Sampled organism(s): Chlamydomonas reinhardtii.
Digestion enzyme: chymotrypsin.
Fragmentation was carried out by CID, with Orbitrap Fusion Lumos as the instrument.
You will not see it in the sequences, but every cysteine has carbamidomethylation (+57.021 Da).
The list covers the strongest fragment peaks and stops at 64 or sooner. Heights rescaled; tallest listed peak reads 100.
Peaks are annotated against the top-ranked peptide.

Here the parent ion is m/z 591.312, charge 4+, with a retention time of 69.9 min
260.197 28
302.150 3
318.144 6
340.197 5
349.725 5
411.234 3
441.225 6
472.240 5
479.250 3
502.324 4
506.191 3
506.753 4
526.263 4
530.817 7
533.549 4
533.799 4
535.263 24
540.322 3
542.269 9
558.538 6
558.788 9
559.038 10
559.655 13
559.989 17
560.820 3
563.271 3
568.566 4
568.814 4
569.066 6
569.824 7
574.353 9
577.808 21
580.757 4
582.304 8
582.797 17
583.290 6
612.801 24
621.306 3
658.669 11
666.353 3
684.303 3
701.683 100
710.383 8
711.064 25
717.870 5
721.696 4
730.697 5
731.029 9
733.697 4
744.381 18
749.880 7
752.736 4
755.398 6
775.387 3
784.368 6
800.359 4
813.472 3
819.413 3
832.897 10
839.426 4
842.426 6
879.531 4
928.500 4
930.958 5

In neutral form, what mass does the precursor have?
M = (m/z − 1.00728) × 4 = 2361.219 Da.

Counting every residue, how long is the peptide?
The peptide is 20 residues long.

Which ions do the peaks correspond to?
{"260.197": "y2", "349.725": "y6^2+", "441.225": "b11^3+", "502.324": "y4", "560.820": "y10-H2O^2+", "563.271": "b9^2+", "569.824": "y10^2+", "612.801": "b10^2+", "658.669": "b17^3+", "701.683": "b18^3+", "717.870": "b12^2+", "744.381": "b19^3+", "775.387": "b13^2+", "813.472": "y7", "832.897": "b14^2+", "928.500": "y8", "930.958": "b16^2+"}

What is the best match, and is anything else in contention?
1. REERINPDDVPLDDPVLEKL (prob. 0.99)